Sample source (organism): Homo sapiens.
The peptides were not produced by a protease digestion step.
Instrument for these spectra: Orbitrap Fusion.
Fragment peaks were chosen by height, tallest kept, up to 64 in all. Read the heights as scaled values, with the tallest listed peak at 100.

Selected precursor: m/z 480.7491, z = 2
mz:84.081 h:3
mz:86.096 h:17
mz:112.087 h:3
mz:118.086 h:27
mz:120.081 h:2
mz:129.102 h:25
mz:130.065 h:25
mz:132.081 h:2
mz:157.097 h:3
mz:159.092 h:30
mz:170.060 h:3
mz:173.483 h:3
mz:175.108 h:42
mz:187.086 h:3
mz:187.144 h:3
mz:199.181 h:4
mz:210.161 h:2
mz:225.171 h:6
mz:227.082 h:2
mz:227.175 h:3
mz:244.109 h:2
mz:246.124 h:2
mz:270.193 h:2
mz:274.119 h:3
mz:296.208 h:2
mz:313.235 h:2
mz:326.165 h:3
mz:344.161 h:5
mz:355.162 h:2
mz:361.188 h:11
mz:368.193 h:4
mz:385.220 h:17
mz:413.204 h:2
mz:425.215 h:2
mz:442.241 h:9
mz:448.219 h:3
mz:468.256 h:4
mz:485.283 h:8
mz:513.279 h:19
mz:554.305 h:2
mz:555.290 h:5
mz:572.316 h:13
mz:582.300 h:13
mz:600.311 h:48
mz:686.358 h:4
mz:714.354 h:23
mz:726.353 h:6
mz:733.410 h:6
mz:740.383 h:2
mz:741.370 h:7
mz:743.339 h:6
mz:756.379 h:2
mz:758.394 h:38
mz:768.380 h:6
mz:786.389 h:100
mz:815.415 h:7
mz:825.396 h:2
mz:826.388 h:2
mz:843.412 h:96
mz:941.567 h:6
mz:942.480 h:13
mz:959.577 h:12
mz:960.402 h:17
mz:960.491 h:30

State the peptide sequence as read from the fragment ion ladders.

The precursor, m/z 480.7491 with charge state 2+, has neutral mass 959.484 Da.

Starting from water plus a proton (19.018), the y series reads from the C-terminus:
y1 118.086: +99.068 = V
y2 175.108: +57.022 = G
y3 361.188: +186.080 = W
y4 448.219: +87.031 = S
End of the y ladder to MH+: 512.27 = a gap, left open

b ladder as read from the N-terminus, with a proton (1.007) as the base:
b2 270.193: +269.186 = a gap, perhaps L/I + R
b3 385.220: +115.027 = D
b4 442.241: +57.021 = G
b5 513.279: +71.038 = A
b6 600.311: +87.032 = S
b7 786.389: +186.078 = W
b8 843.412: +57.023 = G
Last b ion to whole peptide (MH+, less water): 99.07 = V

These steps get as far as <gap 269.186>DGASWGV, leaving the gaps open.

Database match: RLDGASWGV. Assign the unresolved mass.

RL accounts for the 269.186 gap (calc. 269.185).
Whole peptide: calculated 959.482 Da, measured 959.484.

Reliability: 99%
Interpreted peaks: b7 786.389; b8 843.412; b6 600.311; y2 175.108; a7 758.394; precursor 960.491; imm. W 159.092; y1 118.086; b5 513.279; imm. L/I 86.096; b3 385.220; a6 572.316; b6-H2O 582.300; y3 361.188; b4 442.241; a5 485.283; a8 815.415; b7-H2O 768.380; b3-NH3 368.193; y2-H2O 157.097; imm. R-NH3 112.087; int SW 274.119; y4 448.219; b2 270.193; int SW-CO 246.124; b8-H2O 825.396; b8-H2O++ 413.204; b4-NH3 425.215; b8-NH3 826.388; int WG 244.109